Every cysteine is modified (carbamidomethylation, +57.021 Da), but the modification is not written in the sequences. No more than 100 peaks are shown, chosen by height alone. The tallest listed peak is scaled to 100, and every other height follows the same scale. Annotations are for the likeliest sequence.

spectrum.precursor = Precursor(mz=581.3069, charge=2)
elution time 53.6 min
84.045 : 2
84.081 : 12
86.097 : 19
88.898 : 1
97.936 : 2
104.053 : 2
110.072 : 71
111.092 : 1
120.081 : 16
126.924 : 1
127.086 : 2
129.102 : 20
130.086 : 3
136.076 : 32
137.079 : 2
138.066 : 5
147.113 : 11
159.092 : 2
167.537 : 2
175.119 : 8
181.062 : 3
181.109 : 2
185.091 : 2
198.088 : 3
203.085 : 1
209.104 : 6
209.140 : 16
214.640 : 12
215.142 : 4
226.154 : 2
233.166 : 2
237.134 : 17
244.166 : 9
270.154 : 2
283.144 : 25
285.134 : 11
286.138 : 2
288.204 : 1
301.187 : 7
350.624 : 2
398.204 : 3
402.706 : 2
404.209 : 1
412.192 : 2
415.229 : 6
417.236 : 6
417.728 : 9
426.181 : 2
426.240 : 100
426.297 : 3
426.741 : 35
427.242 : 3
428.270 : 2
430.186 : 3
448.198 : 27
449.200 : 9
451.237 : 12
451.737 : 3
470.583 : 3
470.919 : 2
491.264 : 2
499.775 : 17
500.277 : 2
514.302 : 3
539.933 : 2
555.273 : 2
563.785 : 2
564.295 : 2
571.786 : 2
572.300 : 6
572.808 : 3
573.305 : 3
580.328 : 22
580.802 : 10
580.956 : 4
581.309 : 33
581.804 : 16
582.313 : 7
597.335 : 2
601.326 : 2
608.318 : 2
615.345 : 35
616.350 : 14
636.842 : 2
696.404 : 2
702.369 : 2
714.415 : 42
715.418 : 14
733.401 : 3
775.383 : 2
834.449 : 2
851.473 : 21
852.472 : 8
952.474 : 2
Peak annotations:
- y1, 147.113
- y2, 244.166
- y3, 301.187
- y4, 415.229
- y5, 514.302
- y6, 615.345
- y7, 714.415
- y8, 851.473
- y8²⁺, 426.240
- y9²⁺, 499.775
- b3, 448.198
- y1-H2O, 129.102
- y1-NH3, 130.086
- y2-H2O, 226.154
- y4-NH3, 398.204
- y6-H2O, 597.335
- y7-H2O, 696.404
- y8-NH3, 834.449
- y8-H2O²⁺, 417.236
- y8-NH3²⁺, 417.728
- y9-NH3²⁺, 491.264
- b3-H2O, 430.186
- a2, 283.144
- precursor-H2O²⁺, 572.300
- precursor²⁺, 581.309
- internal HV-CO, 209.140
- internal HV, 237.134
- internal FH, 285.134
- immonium K-NH3, 84.081
- immonium H, 110.072
- immonium F, 120.081
- immonium Y, 136.076
- immonium Y isotope, 137.079
- internal FH isotope, 286.138
- y8²⁺ isotope, 426.741
- y8²⁺ 2nd isotope, 427.242
- b3 isotope, 449.200
- y9²⁺ isotope, 500.277
- y6 isotope, 616.350
- y7 isotope, 715.418
- y8 isotope, 852.472
Sequence: YFHVTVNGPK
Confidence: 99%
Mods: none; Theoretical neutral mass: 1160.5978 Da; Bonds covered: 9 of 9; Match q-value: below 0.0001; From protein: UBC core domain-containing protein (NEMVEDRAFT_v1g137658, A7S6Q0); Location: 36-45; Residues the ladder does not order: none

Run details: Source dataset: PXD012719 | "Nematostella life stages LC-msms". Sample from Nematostella vectensis. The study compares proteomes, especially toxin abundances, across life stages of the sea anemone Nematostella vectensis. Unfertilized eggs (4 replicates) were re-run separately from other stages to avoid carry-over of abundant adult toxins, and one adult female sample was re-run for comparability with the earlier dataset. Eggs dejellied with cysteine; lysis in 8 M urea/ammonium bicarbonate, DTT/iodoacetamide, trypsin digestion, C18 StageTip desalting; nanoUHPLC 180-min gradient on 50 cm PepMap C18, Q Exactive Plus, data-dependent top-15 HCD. Digestion enzyme: trypsin. Fragmentation = HCD.